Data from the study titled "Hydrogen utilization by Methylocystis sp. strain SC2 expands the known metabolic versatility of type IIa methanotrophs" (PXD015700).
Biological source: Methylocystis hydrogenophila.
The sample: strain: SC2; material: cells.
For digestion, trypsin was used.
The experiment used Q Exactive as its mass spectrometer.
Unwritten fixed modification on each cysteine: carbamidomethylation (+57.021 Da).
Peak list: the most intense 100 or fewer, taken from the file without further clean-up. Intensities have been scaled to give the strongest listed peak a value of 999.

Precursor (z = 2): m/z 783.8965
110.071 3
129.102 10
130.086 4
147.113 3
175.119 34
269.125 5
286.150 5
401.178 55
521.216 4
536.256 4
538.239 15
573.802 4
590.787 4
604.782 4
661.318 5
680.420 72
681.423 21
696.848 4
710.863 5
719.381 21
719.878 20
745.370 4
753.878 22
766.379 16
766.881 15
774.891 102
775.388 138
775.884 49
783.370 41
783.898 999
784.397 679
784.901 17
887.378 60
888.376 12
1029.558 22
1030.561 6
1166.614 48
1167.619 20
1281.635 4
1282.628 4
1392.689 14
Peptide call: ERDHPHDALHLAR
Conf.: 0.99
Alternative assignments: none
Modifications: none
Formula: C66H103N25O20
Theoretical neutral mass: 1565.7811 Da
Error: -1.7 ppm
Bond coverage: 9 of 12
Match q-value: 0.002
Observed mass: 1565.778 Da
Residues whose order the peaks leave open: P5-D7, A8-L9
Assigned peaks:
110.071 → immonium H
175.119 → y1
269.125 → b2-NH3
286.150 → b2
401.178 → b3
521.216 → b4-NH3
536.256 → b9++
538.239 → b4
604.782 → b10++
661.318 → b11++
680.420 → y6
681.423 → y6 M+1
696.848 → b12++
710.863 → y12-NH3++
719.381 → y12++
719.878 → y12++ M+1
774.891 → precursor-H2O++
775.388 → precursor-NH3++
775.884 → precursor-NH3++ M+1
783.898 → precursor++
784.397 → precursor++ M+1
784.901 → precursor++ M+2
887.378 → b7
888.376 → b7 M+1
1029.558 → y9
1030.561 → y9 M+1
1166.614 → y10
1167.619 → y10 M+1
1281.635 → y11
1282.628 → y11 M+1
1392.689 → b12